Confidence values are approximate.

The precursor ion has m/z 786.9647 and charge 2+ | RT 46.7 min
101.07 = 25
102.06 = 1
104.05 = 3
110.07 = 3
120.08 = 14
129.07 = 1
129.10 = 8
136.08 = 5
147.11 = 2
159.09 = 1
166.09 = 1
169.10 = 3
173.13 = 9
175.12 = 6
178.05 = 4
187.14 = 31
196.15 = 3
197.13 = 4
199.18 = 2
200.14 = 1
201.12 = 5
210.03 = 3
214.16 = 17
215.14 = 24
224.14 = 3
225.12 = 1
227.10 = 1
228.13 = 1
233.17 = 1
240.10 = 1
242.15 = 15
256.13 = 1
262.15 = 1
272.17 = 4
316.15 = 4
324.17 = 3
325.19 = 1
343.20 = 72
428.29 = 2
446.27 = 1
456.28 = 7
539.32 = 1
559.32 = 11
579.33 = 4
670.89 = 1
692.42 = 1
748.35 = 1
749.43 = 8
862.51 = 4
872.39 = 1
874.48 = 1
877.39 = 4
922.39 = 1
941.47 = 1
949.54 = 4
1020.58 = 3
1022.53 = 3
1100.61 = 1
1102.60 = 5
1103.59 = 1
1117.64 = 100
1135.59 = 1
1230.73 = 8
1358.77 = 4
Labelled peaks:
mz,ion
175.12,y1 +R
262.15,y2 +S
579.33,y5 +GFI
692.42,y6 +L
749.43,y7 +G
862.51,y8 +L
949.54,y9 +S
1020.58,y10 +A
1117.64,y11 +P
559.32,y11²⁺
1230.73,y12 +I
1358.77,y13 +Q
215.14,b2 +TI
343.20,b3 +Q
456.28,b4 +I
1100.61,y11-NH3
670.89,y13-H2O²⁺
197.13,b2-H2O
325.19,b3-H2O
187.14,a2
428.29,a4
169.10,int. PA
173.13,int. SL-CO
201.12,int. SL
214.16,int. IQ-CO
228.13,int. GLG
242.15,int. IQ
256.13,int. PAS
539.32,int. PASLGL
101.07,imm. Q
120.08,imm. F
Possible peptides: {"TIQIPASLGLGFISR": "very strong, 99%"}
Modifications: none | Intensity explained: 83% | Backbone bonds with an ion: 11 of 14 | Source protein: Unconventional myosin-Va (MYO5A, Q9Y4I1) | Protein positions: 1840-1854 | Taxon: Homo sapiens | Order not fixed by the main ion series: T1-I2, G11-I13

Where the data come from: Source species: Homo sapiens. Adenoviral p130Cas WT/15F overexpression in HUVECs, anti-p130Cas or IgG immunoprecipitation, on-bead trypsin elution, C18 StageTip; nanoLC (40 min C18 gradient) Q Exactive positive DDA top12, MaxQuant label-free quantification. The sample: strain: HUVEC; material: endothelial cell lysate immunoprecipitate; treatment: VEGF; time: 10 min; extract: control IP (mouse IgG); method: nanoLC-MS/MS Q Exactive, label-free DDA. The fragmentation method was HCD.